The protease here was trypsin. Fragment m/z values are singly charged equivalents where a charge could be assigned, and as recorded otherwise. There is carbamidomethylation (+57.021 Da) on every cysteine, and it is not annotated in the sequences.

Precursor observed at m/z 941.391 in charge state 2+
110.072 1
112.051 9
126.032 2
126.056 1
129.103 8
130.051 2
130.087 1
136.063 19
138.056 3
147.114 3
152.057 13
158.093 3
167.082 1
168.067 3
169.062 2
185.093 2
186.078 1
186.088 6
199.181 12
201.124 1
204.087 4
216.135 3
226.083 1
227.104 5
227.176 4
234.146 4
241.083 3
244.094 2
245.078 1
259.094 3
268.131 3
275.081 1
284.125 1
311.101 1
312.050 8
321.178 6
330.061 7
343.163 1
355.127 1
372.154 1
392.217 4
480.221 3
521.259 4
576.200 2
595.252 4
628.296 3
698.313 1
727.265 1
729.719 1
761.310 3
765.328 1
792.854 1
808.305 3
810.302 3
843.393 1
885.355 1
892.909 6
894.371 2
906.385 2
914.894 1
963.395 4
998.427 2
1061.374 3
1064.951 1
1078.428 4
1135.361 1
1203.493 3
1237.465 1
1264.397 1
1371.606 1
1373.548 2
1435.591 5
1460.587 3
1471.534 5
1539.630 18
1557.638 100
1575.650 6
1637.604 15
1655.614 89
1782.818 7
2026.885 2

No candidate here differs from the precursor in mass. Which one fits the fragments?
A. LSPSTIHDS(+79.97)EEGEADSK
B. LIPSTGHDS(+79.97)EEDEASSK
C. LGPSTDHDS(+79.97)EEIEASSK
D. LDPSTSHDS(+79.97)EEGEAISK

LIPSTGHDS(+79.97)EEDEASSK, choice B. Matching b and y ions: 3 for A, 11 for B, 5 for C and 2 for D.

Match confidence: 99%
Ions assigned:
imm H 110.072
y1-H2O 129.103
y1-NH3 130.087
y1 147.114
int. PS-H2O 167.082
int. PS 185.093
a2 199.181
y2-H2O 216.135
b2 227.176
y2 234.146
int. EE-H2O 241.083
int. ED 245.078
int. EE 259.094
y3 321.178
int. PSTG 343.163
y4 392.217
int. PSTGH 480.221
y5 521.259
int. PSTGHD 595.252
y13-H2O++ 727.265
y7 765.328
y8 894.371
y9-H3PO4 963.395
y9 1061.374
y10-H3PO4 1078.428
y13-H3PO4 1373.548
y14-H3PO4 1460.587
y13 1471.534
y15-H3PO4 1557.638
y15-H2O 1637.604
y15 1655.614